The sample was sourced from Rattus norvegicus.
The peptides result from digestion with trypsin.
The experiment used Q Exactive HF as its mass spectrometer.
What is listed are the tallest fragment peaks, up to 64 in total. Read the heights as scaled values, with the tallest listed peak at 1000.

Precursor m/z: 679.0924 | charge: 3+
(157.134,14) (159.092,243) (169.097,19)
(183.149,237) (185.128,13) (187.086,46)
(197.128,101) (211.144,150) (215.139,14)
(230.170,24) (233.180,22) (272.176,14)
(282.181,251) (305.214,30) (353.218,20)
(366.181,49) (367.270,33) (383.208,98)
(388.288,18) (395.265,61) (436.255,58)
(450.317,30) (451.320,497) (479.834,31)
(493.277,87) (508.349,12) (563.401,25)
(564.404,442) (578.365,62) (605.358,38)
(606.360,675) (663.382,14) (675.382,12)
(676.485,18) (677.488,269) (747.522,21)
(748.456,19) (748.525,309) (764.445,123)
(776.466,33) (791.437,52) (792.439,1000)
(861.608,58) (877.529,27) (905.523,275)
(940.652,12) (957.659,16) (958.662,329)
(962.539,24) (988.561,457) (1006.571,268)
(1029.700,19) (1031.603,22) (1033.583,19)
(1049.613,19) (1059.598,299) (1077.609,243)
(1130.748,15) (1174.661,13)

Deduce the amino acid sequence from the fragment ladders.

Converting the precursor at m/z 679.0924 (3+) to neutral mass gives 2034.255 Da.

y ladder from the C-terminus, baseline water + proton = 19.018:
y1 451.320: +432.302 = K(+304.21)
y2 564.404: +113.084 = L/I
y3 677.488: +113.084 = L/I
y4 748.525: +71.037 = A
y5 861.608: +113.083 = L/I
y6 958.662: +97.054 = P
y7 1029.700: +71.038 = A
y8 1130.748: +101.048 = T
From the last y ion to the whole peptide (MH+): 904.51 = a gap, not read here

From the N-terminus, the b series, with one proton (1.007) as its origin:
b1 436.255: +435.248 = M with the terminal +304.21
b2 493.277: +57.022 = G
b3 606.360: +113.083 = L/I
b4 792.439: +186.079 = W
b5 905.523: +113.084 = L/I
b6 1006.571: +101.048 = T
b7 1077.609: +71.038 = A
b8 1174.661: +97.052 = P

matched_peptide = (tmtpro)-MGLWITAPIALLK(tmtpro); calculated_mass = 2034.256 Da. Caveat: nothing in these steps tells L from I.

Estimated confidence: 0.99
Marked peaks: b4 (792.439); b3 (606.360); y1 (451.320); b6-H2O (988.561); y2 (564.404); y6 (958.662); y4 (748.525); b7-H2O (1059.598); b5 (905.523); y3 (677.488); b6 (1006.571); API internal (282.181); b7 (1077.609); imm. W (159.092); PI-CO internal (183.149); PI internal (211.144); a4 (764.445); IT-H2O internal (197.128); b2 (493.277); a3 (578.365); PIAL internal (395.265); b1 (436.255); y5 (861.608); y6^2 (479.834); cleaved tag (305.214); a5 (877.529); APIA internal (353.218); AP internal (169.097); y7 (1029.700); a7 (1049.613); y8 (1130.748); IA-CO internal (157.134); IT internal (215.139); b8 (1174.661); IA internal (185.128); PIALL internal (508.349)